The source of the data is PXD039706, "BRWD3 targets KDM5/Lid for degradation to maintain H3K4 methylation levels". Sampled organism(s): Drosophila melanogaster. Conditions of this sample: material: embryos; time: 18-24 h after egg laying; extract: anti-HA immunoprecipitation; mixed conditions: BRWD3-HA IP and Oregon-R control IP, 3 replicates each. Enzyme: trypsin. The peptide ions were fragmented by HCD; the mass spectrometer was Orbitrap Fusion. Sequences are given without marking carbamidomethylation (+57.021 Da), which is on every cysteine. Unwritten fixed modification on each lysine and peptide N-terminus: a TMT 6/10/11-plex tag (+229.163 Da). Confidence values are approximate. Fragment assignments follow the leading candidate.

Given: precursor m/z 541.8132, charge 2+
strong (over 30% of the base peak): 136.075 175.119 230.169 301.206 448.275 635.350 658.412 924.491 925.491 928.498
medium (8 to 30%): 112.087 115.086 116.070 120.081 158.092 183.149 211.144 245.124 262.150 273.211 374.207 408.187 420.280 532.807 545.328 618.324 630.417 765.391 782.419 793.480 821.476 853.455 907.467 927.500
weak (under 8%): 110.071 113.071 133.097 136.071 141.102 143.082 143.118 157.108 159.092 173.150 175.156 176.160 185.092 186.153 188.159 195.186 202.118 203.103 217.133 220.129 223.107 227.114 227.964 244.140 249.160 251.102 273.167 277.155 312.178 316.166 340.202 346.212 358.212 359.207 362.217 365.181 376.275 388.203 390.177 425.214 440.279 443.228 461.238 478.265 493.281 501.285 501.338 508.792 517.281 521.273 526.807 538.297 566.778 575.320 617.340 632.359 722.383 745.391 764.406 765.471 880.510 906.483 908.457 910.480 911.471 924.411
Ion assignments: 112.087 imm R-NH3 | 120.081 imm F | 136.075 imm Y | 157.108 y(1)-H2O | 158.092 y(1)-NH3 | 175.119 y(1) | 183.149 int PL-CO | 211.144 int PL | 223.107 int YS-CO | 230.169 whole tag | 244.140 y(2)-H2O | 245.124 y(2)-NH3 | 249.160 int LY-CO | 251.102 int YS | 262.150 y(2) | 273.211 a(1) | 277.155 int LY | 301.206 b(1) | 358.212 int FPL | 374.207 int PLY | 408.187 y(3)-NH3 | 420.280 a(2) | 425.214 y(3) | 448.275 b(2) | 461.238 int PLYS | 521.273 y(4)-NH3 | 532.807 prec-H2O(2+) | 538.297 y(4) | 545.328 b(3) | 617.340 y(5)-H2O | 618.324 y(5)-NH3 | 630.417 a(4) | 635.350 y(5) | 658.412 b(4) | 764.406 y(6)-H2O | 765.391 y(6)-NH3 | 782.419 y(6) | 793.480 a(5) | 821.476 b(5)
Proposed peptides:
- AFPLYSR, probability 99%
Elemental formula: C49[13C]4H80N11[15N]O12
Calculated monoisotopic mass: 1081.6123 Da
Matched intensity: 68%
Bond coverage: 6 of 6
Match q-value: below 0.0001
Organism: Drosophila melanogaster
Observed mass: 1081.612 Da
Residues whose order the peaks leave open: none